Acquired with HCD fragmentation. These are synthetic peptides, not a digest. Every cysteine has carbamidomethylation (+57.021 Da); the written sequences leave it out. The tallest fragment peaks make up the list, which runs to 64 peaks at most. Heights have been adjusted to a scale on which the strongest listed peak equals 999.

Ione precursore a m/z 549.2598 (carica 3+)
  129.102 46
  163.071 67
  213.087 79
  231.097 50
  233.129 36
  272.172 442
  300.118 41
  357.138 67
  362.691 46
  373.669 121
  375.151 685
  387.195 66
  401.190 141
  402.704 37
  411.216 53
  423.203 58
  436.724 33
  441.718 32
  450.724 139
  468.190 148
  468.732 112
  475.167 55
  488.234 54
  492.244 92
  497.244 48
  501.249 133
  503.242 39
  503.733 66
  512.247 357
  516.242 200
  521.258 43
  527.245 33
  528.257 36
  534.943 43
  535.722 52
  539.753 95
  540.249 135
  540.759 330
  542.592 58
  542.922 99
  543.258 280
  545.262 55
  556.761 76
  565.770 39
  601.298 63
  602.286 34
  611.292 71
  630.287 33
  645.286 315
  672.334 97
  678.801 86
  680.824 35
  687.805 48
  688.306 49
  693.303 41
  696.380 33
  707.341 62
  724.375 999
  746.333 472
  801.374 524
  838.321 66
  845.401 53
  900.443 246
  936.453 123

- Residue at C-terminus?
  Arginine, symbol R.

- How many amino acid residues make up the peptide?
  It contains 14 residues.

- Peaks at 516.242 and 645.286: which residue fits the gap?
  Observed 129.044, residue mass 129.043, matched to glutamate (E).

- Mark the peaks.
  {"y2": 272.17, "y3": 387.20, "y4": 516.24, "y5": 645.29, "y6": 746.33, "y6^2": 373.67, "y7": 845.40, "y7^2": 423.20, "b5": 601.30, "b6": 672.33, "b7": 801.37, "b7^2": 401.19, "b8": 900.44, "b8^2": 450.72, "b9^2": 501.25, "b10^2": 565.77, "b11^2": 630.29, "b12^2": 687.81, "b8-18^2": 441.72, "b9-18^2": 492.24, "b10-18^2": 556.76, "b12-18^2": 678.80, "precursor-18^3": 543.26, "internal DP": 213.09, "internal TE": 231.10, "internal TEED": 475.17, "b12^2+i": 688.31}

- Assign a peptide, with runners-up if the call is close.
  LRDSEAEVTEEDPR
ID confidence: high, 99%

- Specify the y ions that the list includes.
  y2, y3, y4, y5, y6 and y7.

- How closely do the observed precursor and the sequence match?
  Since the calculated m/z is 549.2603, the error works out to -0.9 ppm.

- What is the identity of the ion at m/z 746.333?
  Assignment for m/z 746.333: y6, i.e. the last 6 residues (TEEDPR), charge 1+.

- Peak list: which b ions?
  b5, b6, b7, b8, b9, b10, b11 and b12.